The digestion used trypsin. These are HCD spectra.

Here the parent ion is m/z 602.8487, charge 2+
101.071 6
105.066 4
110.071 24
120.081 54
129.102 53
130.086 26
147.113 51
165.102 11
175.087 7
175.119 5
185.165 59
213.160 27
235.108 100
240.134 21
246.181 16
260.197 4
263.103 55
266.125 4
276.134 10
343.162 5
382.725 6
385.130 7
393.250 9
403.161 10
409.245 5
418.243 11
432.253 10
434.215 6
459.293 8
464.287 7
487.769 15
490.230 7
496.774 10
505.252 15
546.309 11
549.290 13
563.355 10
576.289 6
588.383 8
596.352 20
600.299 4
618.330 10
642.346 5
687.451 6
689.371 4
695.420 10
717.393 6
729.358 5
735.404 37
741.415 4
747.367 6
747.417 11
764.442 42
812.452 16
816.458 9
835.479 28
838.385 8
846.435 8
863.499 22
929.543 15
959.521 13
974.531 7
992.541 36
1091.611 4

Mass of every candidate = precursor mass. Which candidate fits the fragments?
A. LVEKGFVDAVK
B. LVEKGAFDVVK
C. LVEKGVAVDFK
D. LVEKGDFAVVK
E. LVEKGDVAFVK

LVEKGDVAFVK, option E. Count of matched b and y ions: 11 for A, 11 for B, 9 for C, 13 for D and 17 for E.

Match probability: 99%
What each peak is: 120.081 (Imm-F); 129.102 (y1-H2O); 130.086 (y1-NH3); 147.113 (y1); 185.165 (a2); 213.160 (b2); 246.181 (y2); 343.162 (int. GDVA); 393.250 (y3); 432.253 (y8(2+)); 464.287 (y4); 487.769 (y9-H2O(2+)); 496.774 (y9(2+)); 546.309 (y10(2+)); 563.355 (y5); 642.346 (b6); 717.393 (y7-H2O); 735.404 (y7); 741.415 (b7); 812.452 (b8); 863.499 (y8); 959.521 (b9); 974.531 (y9-H2O); 992.541 (y9); 1091.611 (y10)